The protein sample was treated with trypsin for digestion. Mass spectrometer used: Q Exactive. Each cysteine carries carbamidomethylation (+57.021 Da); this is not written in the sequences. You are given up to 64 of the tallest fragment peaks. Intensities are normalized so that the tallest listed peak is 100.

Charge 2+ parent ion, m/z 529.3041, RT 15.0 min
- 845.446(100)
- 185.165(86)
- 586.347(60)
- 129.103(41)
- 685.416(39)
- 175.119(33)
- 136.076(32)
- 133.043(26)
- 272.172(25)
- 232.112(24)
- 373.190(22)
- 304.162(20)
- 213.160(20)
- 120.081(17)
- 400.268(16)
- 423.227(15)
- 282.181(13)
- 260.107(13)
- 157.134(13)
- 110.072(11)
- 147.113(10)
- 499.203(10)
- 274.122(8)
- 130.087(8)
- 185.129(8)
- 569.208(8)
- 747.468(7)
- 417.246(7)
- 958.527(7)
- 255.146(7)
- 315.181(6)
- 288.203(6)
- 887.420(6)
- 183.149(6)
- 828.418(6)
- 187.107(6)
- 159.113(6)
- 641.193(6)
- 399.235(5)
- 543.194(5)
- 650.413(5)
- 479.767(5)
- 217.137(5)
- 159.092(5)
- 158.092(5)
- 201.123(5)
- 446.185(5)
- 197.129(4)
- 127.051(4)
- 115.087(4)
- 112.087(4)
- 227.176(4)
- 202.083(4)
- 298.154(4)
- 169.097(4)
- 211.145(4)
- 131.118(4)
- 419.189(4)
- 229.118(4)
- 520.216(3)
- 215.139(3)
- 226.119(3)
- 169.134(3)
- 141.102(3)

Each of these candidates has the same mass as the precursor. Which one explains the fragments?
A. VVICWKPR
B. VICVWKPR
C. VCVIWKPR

B = VICVWKPR. Matched b and y fragment ions: 6 for A, 11 for B and 7 for C.

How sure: 0.99
Assignments:
ion	m/z
y1	175.119
y2	272.172
y3	400.268
y4	586.347
y5	685.416
y6	845.446
y6^2+	423.227
y7	958.527
y7^2+	479.767
b2	213.160
b3	373.190
y1-NH3	158.092
y2-NH3	255.146
y6-NH3	828.418
a2	185.165
internal-CV-CO	232.112
internal-CV	260.107
internal-IC	274.122
internal-WK	315.181
internal-CVW	446.185
R-NH3 immonium	112.087
C(cam) immonium	133.043
W immonium	159.092